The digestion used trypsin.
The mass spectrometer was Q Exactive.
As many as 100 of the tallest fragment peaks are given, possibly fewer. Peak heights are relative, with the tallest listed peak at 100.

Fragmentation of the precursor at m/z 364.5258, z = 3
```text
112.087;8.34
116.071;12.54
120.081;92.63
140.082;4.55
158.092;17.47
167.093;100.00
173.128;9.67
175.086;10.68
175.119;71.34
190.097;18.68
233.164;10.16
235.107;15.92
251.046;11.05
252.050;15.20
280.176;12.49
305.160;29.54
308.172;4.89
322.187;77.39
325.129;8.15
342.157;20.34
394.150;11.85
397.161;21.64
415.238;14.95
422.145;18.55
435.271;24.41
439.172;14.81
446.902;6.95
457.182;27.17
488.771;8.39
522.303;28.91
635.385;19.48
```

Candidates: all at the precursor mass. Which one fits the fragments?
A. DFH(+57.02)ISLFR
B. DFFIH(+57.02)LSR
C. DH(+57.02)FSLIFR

A, namely DFH(+57.02)ISLFR. Looking at matched b and y ions, we get 8 for A, 3 for B and 6 for C.

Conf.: strong, 90%
Explained peaks:
112.087: imm. R-NH3
120.081: imm. F
158.092: y1-NH3
175.119: y1
235.107: a2
280.176: int(H(+57.02)I-CO)
305.160: y2-NH3
308.172: int(H(+57.02)I)
322.187: y2
342.157: int(FH(+57.02))
415.238: y6^2
435.271: y3
439.172: b3-H2O
457.182: b3
488.771: y7^2
522.303: y4
635.385: y5